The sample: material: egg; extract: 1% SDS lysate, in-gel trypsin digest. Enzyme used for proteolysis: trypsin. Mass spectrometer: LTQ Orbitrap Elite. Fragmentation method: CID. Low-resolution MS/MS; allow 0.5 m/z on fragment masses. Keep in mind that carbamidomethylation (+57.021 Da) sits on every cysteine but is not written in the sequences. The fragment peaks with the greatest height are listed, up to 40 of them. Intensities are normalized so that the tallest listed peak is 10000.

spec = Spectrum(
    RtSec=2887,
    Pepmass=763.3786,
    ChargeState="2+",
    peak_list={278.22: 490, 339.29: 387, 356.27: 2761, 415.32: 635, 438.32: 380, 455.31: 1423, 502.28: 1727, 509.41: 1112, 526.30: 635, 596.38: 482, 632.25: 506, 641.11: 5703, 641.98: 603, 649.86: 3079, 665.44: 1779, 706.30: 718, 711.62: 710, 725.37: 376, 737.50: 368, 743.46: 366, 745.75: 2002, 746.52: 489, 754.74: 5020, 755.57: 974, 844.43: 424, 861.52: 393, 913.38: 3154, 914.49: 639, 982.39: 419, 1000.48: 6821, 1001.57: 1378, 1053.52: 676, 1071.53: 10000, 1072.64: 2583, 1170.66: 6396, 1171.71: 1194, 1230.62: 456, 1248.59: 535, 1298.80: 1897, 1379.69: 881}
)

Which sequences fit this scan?
  NLQVASFTYSHMK	0.99

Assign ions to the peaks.
1071.53 = y9 | 1000.48 = y8 | 1170.66 = y10 | 641.11 = y11-H2O^2+ | 754.74 = precursor-H2O^2+ | 913.38 = y7 | 649.86 = y11^2+ | 356.27 = b3 | 1072.64 = y9 13C | 1298.80 = y11 | 665.44 = y5 | 502.28 = y4 | 455.31 = b4 | 1001.57 = y8 13C | 1171.71 = y10 13C | 509.41 = b5-NH3 | 1379.69 = b12 | 706.30 = y12^2+ | 1053.52 = y9-H2O | 914.49 = y7 13C | 415.32 = y3 | 526.30 = b5 | 1248.59 = b11 | 278.22 = y2 | 596.38 = b6-NH3 | 1230.62 = b11-H2O | 844.43 = b8-NH3 | 982.39 = y8-H2O | 861.52 = b8 | 339.29 = b3-NH3 | 438.32 = b4-NH3 | 743.46 = b7-NH3

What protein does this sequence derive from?
Phosvitin (A0A8K9UXD9), residues 573 to 585 (other genes whose proteins hold it: 8).

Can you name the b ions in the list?
b3, b4, b5, b8, b11 and b12.

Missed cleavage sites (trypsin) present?
Zero.

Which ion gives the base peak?
The peak at m/z 1071.53 is assigned to y9, which represents the last 9 residues (ASFTYSHMK), charge 1+.